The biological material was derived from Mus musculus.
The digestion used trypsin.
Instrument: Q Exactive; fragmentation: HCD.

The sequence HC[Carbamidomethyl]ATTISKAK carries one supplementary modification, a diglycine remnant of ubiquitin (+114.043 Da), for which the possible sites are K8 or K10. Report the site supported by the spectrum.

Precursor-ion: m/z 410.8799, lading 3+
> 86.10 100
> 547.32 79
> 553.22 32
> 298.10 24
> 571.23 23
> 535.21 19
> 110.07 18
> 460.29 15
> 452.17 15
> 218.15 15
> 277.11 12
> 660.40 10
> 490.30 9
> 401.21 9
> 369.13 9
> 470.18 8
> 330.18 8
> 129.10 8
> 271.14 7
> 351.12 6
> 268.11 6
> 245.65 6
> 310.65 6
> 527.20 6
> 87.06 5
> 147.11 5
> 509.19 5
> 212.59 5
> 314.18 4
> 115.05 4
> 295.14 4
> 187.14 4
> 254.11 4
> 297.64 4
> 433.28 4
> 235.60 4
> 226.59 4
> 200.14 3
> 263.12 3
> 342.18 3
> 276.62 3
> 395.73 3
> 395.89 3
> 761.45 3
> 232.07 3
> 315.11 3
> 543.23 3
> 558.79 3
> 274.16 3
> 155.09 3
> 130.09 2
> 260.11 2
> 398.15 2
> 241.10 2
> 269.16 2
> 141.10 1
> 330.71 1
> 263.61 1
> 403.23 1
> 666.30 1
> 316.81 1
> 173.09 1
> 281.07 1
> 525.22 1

The modification must be on K8, not on K10, to fit y1 at 147.11 and y2 at 218.15. Site assignment: K8 (HC[Carbamidomethyl]ATTISK[GG]AK).

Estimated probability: 99%
Fragment annotation:
mz,ion
86.10,Imm-L/I
110.07,Imm-H
129.10,y1-H2O
130.09,y1-NH3
147.11,y1
173.09,int. AT
200.14,y2-H2O
218.15,y2
226.59,b4-H2O++
232.07,int. C[Carbamidomethyl]A
235.60,b4++
274.16,y4++
277.11,b5-H2O++
298.10,b2
314.18,int. K[GG]A
330.18,int. SK[GG]
330.71,y5++
351.12,b3-H2O
369.13,b3
401.21,int. SK[GG]A
452.17,b4-H2O
460.29,y3
470.18,b4
543.23,a5
547.32,y4
553.22,b5-H2O
571.23,b5
660.40,y5
666.30,b6-H2O
761.45,y6